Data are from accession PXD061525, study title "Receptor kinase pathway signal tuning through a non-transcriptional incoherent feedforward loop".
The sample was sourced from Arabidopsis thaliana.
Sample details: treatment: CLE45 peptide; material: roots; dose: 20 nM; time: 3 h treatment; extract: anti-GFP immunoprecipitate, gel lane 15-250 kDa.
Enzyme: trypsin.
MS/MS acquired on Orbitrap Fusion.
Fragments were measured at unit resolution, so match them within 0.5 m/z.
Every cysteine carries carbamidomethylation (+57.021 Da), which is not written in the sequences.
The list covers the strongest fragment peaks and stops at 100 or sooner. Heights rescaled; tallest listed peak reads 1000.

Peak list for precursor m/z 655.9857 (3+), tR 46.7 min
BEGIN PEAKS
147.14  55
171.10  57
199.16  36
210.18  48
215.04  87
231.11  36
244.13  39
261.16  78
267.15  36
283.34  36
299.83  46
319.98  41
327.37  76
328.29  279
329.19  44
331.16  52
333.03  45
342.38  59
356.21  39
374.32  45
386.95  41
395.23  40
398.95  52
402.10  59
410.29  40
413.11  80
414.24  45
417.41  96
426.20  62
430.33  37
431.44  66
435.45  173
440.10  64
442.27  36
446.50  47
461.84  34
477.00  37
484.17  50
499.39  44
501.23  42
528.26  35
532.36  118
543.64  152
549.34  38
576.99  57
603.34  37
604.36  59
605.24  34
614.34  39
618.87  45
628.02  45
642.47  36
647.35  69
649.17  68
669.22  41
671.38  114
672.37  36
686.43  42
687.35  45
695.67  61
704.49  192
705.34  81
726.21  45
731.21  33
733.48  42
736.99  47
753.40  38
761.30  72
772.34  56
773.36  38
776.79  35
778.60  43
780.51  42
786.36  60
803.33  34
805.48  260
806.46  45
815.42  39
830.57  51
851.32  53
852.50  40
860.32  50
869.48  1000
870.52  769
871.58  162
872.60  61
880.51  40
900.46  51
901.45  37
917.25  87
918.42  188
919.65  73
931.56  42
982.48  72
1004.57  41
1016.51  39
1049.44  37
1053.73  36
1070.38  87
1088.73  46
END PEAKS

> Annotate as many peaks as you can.
805.48 = y8; 704.49 = y7; 918.42 = y9 or b9-NH3; 532.36 = y5; 705.34 = y7+i; 261.16 = y2; 147.14 = y1; 1088.73 = y11; 374.32 = y3; 806.46 = y8+i; 686.43 = y7-H2O; 231.11 = b2

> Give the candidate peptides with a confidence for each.
1) ETFGDDNVGLLTGDSAINK	99%

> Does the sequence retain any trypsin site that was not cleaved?
None present.